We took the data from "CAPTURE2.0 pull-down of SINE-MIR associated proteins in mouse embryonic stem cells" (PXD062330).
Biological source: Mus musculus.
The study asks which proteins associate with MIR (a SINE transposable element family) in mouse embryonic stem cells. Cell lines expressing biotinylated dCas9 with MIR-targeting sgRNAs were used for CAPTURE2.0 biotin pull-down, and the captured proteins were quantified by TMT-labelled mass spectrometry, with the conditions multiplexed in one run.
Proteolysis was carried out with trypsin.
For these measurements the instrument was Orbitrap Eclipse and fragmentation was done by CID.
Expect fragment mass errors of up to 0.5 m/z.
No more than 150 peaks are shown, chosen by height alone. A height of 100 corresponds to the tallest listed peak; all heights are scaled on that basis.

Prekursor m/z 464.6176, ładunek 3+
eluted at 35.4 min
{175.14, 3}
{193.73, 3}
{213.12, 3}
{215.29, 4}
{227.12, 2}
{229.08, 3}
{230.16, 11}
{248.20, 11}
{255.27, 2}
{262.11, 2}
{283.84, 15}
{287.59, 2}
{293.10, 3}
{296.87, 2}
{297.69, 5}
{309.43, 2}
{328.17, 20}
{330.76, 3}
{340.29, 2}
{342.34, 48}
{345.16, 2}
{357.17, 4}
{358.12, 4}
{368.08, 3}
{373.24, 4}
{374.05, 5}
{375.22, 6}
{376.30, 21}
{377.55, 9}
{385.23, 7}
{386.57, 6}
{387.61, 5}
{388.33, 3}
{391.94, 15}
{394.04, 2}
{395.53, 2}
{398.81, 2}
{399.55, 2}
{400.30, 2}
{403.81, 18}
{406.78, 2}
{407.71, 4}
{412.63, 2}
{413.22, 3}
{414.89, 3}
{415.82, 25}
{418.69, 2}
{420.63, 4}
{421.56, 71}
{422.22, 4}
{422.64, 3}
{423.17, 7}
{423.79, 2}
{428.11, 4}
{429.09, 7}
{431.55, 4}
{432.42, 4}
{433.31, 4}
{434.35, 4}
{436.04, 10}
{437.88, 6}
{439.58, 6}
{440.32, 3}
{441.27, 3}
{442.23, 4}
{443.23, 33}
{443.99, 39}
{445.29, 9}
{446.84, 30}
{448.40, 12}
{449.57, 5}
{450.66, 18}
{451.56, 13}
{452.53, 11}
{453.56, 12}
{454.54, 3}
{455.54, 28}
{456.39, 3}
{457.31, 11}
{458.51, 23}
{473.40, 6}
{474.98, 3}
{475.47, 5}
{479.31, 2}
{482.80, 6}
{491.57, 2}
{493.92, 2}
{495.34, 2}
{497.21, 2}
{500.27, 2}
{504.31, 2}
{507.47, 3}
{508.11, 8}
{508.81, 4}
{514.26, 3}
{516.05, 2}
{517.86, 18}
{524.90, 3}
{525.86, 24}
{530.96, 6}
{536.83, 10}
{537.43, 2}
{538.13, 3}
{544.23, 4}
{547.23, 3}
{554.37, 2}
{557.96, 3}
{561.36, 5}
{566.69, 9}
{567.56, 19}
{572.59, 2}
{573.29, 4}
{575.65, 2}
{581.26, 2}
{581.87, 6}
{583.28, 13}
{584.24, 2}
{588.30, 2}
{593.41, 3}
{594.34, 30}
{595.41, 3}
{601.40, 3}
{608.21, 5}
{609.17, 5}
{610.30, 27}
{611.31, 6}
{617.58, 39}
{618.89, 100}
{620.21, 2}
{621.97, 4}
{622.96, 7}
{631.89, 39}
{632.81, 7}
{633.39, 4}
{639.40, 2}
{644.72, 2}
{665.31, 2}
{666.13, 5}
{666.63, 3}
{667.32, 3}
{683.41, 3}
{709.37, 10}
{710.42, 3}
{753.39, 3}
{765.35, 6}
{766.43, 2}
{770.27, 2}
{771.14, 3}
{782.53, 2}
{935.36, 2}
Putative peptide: [TMT6plex]-RAPEVFSK[TMT6plex]
How sure: very likely, 85%
Alternative assignments: anything else, long shot, 15%
Elemental formula: C58[13C]8H108N14[15N]2O16
Calculated monoisotopic mass: 1390.8338 Da
Mass error: -2.1 ppm
Explained intensity: 13%
From protein: Sal-like protein 4 (Sall4, Q8BX22)
Neutral mass: 1390.831 Da
Order not fixed by the main ion series: R1-A2, P3-E4, F6-S7
Peak identities:
376.30 → y1
610.30 → y3
709.37 → y4
457.31 → b2
683.41 → b4
342.34 → b4(2+)
782.53 → b5
391.94 → b5(2+)
445.29 → y2-H2O
611.31 → y3 13C
710.42 → y4 13C